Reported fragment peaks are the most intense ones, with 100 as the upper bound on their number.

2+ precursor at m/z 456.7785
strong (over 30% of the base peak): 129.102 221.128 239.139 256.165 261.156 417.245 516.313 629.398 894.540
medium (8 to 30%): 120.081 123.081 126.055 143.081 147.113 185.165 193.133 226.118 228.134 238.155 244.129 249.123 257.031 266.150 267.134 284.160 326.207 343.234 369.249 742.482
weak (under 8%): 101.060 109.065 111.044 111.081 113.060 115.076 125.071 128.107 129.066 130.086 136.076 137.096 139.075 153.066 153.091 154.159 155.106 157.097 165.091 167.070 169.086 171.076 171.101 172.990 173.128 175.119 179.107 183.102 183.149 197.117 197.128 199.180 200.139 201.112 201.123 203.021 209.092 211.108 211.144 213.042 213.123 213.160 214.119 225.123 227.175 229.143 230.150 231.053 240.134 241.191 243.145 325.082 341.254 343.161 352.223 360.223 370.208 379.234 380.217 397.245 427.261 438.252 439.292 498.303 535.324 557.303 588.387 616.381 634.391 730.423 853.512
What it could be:
1. (+42.01)-QLIVGVNK, probability 70%
Annotated peaks: y1-H2O 129.10, y1-NH3 130.09, a1 143.08, y1 147.11, internal VG 157.10, b1 171.08, internal IV-CO 185.17, internal LI-CO 199.18, internal IV 213.16, internal VN 214.12, internal LI 227.18, y2-H2O 243.15, y2-NH3 244.13, a2 256.17, y2 261.16, b2-H2O 266.15, b2-NH3 267.13, b2 284.16, y3 360.22, a3 369.25, internal VGVN 370.21, b3-H2O 379.23, b3-NH3 380.22, b3 397.25, y4 417.25, y5 516.31, b5-H2O 535.32, y6 629.40, b6-H2O 634.39, y7 742.48

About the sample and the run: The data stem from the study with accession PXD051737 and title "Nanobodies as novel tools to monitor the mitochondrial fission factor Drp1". The sample comes from Homo sapiens. The sample: strain: U2OS; material: cell lysate pull-down (bound fraction); extract: nanotrap immunoprecipitation. The proteins had been digested by trypsin. The experiment used Q Exactive HF as its mass spectrometer. These are deconvoluted peaks, so an ion of higher charge, the precursor included, can appear at its 1+ m/z.